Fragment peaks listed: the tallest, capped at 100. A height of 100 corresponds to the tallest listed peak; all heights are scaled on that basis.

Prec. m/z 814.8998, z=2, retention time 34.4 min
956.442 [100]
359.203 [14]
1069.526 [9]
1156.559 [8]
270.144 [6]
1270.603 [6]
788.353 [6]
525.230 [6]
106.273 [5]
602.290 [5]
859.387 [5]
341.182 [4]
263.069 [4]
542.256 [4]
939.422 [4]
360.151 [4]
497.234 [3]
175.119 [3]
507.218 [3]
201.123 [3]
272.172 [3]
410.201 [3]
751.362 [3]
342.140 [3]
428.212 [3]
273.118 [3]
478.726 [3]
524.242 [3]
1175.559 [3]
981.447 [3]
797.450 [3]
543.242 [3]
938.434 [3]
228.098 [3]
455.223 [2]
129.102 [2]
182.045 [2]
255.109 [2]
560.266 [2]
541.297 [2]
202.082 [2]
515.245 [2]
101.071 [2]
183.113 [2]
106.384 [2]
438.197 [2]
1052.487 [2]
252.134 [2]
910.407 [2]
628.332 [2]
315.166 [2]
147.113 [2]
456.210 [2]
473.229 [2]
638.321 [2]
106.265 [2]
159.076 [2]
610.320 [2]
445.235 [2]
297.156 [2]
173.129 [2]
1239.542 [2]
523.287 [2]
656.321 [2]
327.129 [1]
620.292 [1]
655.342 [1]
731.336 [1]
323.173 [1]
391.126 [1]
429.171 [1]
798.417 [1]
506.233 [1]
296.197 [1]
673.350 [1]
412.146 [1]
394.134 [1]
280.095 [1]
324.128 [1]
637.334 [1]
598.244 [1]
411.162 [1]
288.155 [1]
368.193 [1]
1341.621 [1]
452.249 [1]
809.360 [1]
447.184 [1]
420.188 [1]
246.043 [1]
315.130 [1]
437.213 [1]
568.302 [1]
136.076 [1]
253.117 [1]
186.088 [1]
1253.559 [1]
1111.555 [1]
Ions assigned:
y1 +R	175.119
y2 +P	272.172
y3 +S	359.203
y5 +QD	602.290
y6 +E	731.336
y7 +G	788.353
y8 +A	859.387
y9 +P	956.442
y9^2	478.726
y10 +L	1069.526
y11 +S	1156.559
b2 +LS	201.123
b3 +S	288.155
b6 +ANS	560.266
b7 +L	673.350
y9-H2O	938.434
y9-NH3	939.422
b2-H2O	183.113
b3-H2O	270.144
b4-H2O	341.182
b5-H2O	455.223
b5-NH3	456.210
b6-H2O	542.256
b6-NH3	543.242
b7-H2O	655.342
b7-NH3	656.321
b13-NH3	1253.559
a2	173.129
int(SA)	159.076
int(AN)	186.088
int(NS)	202.082
int(SAN-H2O)	255.109
int(SAN)	273.118
int(NSL-H2O)	297.156
int(GEQ)	315.130
int(NSL)	315.166
int(SSAN)	360.151
int(PAGEQD)	598.244
imm(Q)	101.071
Proposed peptide: LSSANSLPAGEQDSPR
Estimated probability: 99%
Could also be: none
Share of listed intensity explained: 65%
Bonds covered: 12 of 15
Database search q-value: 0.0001
Protein: Rho GTPase-activating protein 6 (ARHGAP6, O43182)
Position in protein: 926-941
Taxon: Homo sapiens
Measured neutral mass: 1627.785 Da
Stretches of unproven order: L1-S2, A4-N5, Q12-D13

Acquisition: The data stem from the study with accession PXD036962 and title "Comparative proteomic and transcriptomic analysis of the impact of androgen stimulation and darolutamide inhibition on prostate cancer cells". Sample source (organism): Homo sapiens. Conditions of this sample: strain: VCaP; material: prostate cancer cell line. Proteolytic enzyme: trypsin. Instrument: Q Exactive Plus, HCD.